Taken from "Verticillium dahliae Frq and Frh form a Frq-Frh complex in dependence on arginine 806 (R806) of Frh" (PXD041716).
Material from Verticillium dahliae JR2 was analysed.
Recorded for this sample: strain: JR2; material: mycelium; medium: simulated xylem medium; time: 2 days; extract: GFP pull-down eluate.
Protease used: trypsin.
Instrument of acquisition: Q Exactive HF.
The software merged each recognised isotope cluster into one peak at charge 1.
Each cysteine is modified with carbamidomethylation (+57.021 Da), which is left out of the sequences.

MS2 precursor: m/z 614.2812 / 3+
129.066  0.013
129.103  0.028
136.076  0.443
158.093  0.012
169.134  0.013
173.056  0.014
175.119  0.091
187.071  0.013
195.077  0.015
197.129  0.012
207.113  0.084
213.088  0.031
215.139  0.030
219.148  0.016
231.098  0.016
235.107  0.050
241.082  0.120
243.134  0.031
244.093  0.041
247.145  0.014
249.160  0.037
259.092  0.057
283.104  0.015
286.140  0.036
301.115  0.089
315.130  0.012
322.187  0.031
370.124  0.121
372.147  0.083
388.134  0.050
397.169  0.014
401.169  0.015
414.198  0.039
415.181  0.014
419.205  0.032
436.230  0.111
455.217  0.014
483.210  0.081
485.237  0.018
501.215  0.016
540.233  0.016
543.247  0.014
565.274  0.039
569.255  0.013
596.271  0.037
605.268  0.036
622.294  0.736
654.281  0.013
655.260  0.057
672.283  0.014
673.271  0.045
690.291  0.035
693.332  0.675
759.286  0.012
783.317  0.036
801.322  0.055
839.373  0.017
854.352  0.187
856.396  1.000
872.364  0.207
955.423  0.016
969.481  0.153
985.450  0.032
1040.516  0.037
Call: EEELGDQAIYAGENFR
Probability: 0.99
Modifications: none
Calculated mass: 1839.8275 Da
Share of listed intensity explained: 92%
Bond coverage: 13 of 15
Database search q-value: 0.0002
Precursor neutral mass: 1839.822 Da
Cleavage: one end was not made by the enzyme
Residues the ladder does not order: G5-D6
Peak identities: 175.119 y1, 322.187 y2, 436.230 y3, 565.274 y4, 622.294 y5, 693.332 y6, 856.396 y7, 969.481 y8, 485.237 y8 2+, 1040.516 y9, 259.092 b2, 388.134 b3, 501.215 b4, 673.271 b6, 801.322 b7, 872.364 b8, 985.450 b9, 158.093 y1-NH3, 419.205 y3-NH3, 605.268 y5-NH3, 839.373 y7-NH3, 241.082 b2-H2O, 370.124 b3-H2O, 483.210 b4-H2O, 540.233 b5-H2O, 655.260 b6-H2O, 783.317 b7-H2O, 854.352 b8-H2O, 231.098 a2, 129.066 internal AG, 173.056 internal GD, 187.071 internal GE, 207.113 internal YA-CO, 215.139 internal EL-CO, 235.107 internal YA, 243.134 internal EL, 244.093 internal DQ, 286.140 internal LGD, 301.115 internal GDQ, 315.130 internal DQA, 414.198 internal LGDQ, 415.181 internal ELGD, 136.076 immonium Y